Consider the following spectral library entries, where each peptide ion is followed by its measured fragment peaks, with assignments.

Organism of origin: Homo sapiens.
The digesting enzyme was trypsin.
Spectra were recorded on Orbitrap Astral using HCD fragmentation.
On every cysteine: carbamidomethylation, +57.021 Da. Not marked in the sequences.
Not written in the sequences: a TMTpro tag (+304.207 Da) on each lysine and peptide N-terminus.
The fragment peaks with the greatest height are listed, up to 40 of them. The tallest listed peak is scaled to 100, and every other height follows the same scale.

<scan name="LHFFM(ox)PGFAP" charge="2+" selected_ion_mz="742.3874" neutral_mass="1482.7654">
<masses>116.072 120.080 136.074 155.082 175.121 187.108 194.649 245.094 264.183 274.154 278.181 302.148 313.118 337.720 349.546 351.717 416.245 418.303 425.248 498.765 515.291 543.801 555.353 603.347 626.338 674.440 702.426 731.197 797.393 816.543 821.497 823.506 827.013 849.487 868.507 956.163 997.983 1168.510 1171.656 1325.706</masses>
<heights>14.5 35.2 10.7 37.0 8.4 7.9 11.8 11.3 9.4 20.4 7.9 24.2 9.4 25.3 11.0 25.9 8.4 39.8 17.0 100.0 14.4 31.9 26.8 10.1 14.4 10.1 24.2 12.4 11.4 9.9 8.3 8.5 10.9 52.3 20.9 26.0 16.9 12.6 7.9 9.3</heights>
<ion>"y1" "immonium F" "" "internal-PG" "" "y2" "" "internal-M(ox)P" "" "" "" "internal-PGF" "" "" "" "" "" "b1" "" "b5^2" "" "" "b2" "" "" "a3" "b3" "" "" "" "a4" "" "" "b4" "" "" "" "" "" ""</ion>
</scan>
How sure: fairly confident, 90%
Close rivals: LHFFMP(ox)GFAP, doubtful, 10%

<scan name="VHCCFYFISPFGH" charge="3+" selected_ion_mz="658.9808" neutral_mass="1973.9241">
<masses>110.071 120.080 136.075 156.076 157.095 167.093 195.087 213.098 217.132 271.173 280.111 283.143 302.149 305.214 311.137 314.148 337.190 340.195 351.188 360.167 370.153 371.703 376.286 385.700 404.284 417.210 431.206 457.218 459.231 490.740 504.737 513.350 541.342 544.252 572.273 586.271 645.809 701.371 829.823 884.753</masses>
<heights>90.6 27.8 12.0 100.0 11.8 11.6 10.7 78.1 10.4 8.2 10.9 9.6 9.9 11.9 7.8 6.9 18.8 24.9 29.3 17.5 8.1 15.1 9.2 40.0 55.9 14.8 30.1 41.2 13.4 42.6 46.9 11.6 29.9 33.3 15.5 30.6 11.2 14.9 11.7 8.6</heights>
<ion>"immonium H" "immonium F" "immonium Y" "y1" "" "" "y2-18" "y2" "" "b2^2" "" "internal-FY-28" "internal-PFG" "intact tag" "internal-FY" "" "" "" "b3^2" "y3" "" "" "a1" "" "b1" "" "b4^2" "y4" "" "" "b5^2" "a2" "b2" "y5" "" "b6^2" "" "b3" "" ""</ion>
</scan>
How sure: confident, 99%

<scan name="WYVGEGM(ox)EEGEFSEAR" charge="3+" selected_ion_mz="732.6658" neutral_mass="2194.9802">
<masses>120.080 124.039 136.076 175.119 187.071 188.037 244.091 246.157 305.213 313.682 375.199 399.155 462.229 463.299 475.756 476.250 491.292 498.759 585.206 606.803 609.300 626.363 654.357 692.309 705.657 725.437 738.339 753.423 777.351 795.361 810.451 888.902 924.405 939.488 996.514 1032.074 1035.446 1053.448 1147.392 1193.501</masses>
<heights>20.3 14.6 16.0 36.9 24.4 23.4 27.0 47.3 25.4 24.4 15.0 18.0 22.9 15.3 14.8 17.7 79.0 13.8 11.5 17.4 39.1 25.2 82.1 12.6 11.3 13.3 11.1 71.9 12.3 100.0 24.7 17.5 37.3 17.0 30.4 18.4 19.3 41.7 12.0 31.9</heights>
<ion>"immonium F" "" "immonium Y" "y1" "internal-GE" "" "internal-GEG" "y2" "intact tag" "" "y3" "" "y4" "a1" "" "" "b1" "" "" "" "y5" "a2" "b2" "" "" "a3" "y6" "b3" "y7-18" "y7" "b4" "" "y8" "b5" "b6" "" "y9-18" "y9" "" "y11-64"</ion>
</scan>
How sure: confident, 99%

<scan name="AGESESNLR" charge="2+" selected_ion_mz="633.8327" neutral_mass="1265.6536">
<masses>112.086 158.092 175.119 230.169 233.180 271.175 288.203 305.213 316.170 368.192 376.250 380.694 385.218 489.276 562.313 601.825 624.827 649.344 705.352 750.406 778.391 865.417 891.412 961.456 962.449 979.463 1019.472 1037.501 1074.504 1088.506 1091.513 1092.520 1093.514 1104.525 1105.525 1106.523 1108.533 1109.537 1110.542 1111.540</masses>
<heights>7.3 8.9 52.6 10.5 7.1 13.1 10.5 9.1 7.2 8.2 15.0 6.6 8.9 49.6 15.3 11.5 6.8 14.2 25.9 10.0 15.3 14.2 13.0 6.4 12.4 23.2 9.6 16.2 7.3 20.6 9.8 19.9 22.2 35.2 86.6 100.0 30.2 61.1 72.4 83.3</heights>
<ion>"immonium R-17" "y1-17" "y1" "" "" "y2-17" "y2" "intact tag" "" "" "b1" "" "y3-17" "y4" "b3" "" "parent-18^2" "b4" "y6" "" "b5" "b6" "y8" "b7-18" "" "b7" "" "" "" "" "" "" "" "" "" "" "" "" "" ""</ion>
</scan>
How sure: confident, 99%

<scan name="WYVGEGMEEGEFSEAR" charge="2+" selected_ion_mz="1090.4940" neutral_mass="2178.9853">
<masses>110.070 136.074 175.118 200.138 232.181 246.154 252.097 306.106 323.224 463.297 491.297 533.330 564.768 599.847 609.302 654.353 738.340 769.921 795.365 810.443 874.998 883.470 906.456 925.842 947.521 977.523 981.476 1081.541 1125.619 1128.942 1228.379 1241.518 1251.083 1251.126 1404.066 1427.570 1679.872 1916.841 1948.776 1976.845</masses>
<heights>19.3 24.4 23.8 16.0 15.9 100.0 19.7 15.5 29.5 31.2 23.2 19.8 22.9 26.7 56.0 36.0 17.0 30.9 33.8 22.7 19.6 27.1 28.8 18.9 17.9 42.8 35.4 27.0 17.5 76.5 55.0 61.9 25.8 27.0 31.0 81.5 19.0 15.5 18.9 16.7</heights>
<ion>"" "immonium Y" "y1" "" "" "y2" "" "" "" "a1" "b1" "" "" "" "y5" "b2" "y6" "" "y7" "b4" "" "" "" "" "" "" "" "" "" "" "" "y11" "" "" "" "y13" "" "b14-18" "" ""</ion>
</scan>
How sure: confident, 99%